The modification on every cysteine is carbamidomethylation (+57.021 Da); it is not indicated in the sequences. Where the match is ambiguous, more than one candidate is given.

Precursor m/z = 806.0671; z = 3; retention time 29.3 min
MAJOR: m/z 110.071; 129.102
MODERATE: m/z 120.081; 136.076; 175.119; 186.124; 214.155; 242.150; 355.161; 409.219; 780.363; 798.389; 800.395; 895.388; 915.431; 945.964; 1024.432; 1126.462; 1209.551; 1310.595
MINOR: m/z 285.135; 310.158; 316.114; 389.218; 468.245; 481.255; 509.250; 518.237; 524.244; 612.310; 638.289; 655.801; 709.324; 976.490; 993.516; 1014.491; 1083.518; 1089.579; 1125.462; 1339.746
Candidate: QLFHPEQLITGKEDAANN[+0.9840]YAR (prob. 0.98)
Monoisotopic mass: 2415.1819 Da | Precursor error: -1.0 ppm | Share of listed intensity explained: 71%
Peak assignments:
y1	175.12
y3	409.22
y4	524.24
y5	638.29
y6	709.32
y7	780.36
y8	895.39
y9	1024.43
y11	1209.55
y12	1310.60
y12++	655.80
y17++	945.96
y18++	1014.49
b2	242.15
b3	389.22
b8	993.52
b4-NH3	509.25
b8-NH3	976.49
b9-NH3	1089.58
a2	214.16
precursor-NH3+++	800.40
int(GK)	186.12
int(FH)	285.14
int(EDA)	316.11
int(PEQ)	355.16
int(PEQL)	468.25
Imm-H	110.07
Imm-F	120.08
Imm-Y	136.08

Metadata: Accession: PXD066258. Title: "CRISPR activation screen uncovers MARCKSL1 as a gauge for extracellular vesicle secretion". Sample: Homo sapiens. The proteins underwent trypsin digestion. The spectra were recorded with HCD fragmentation.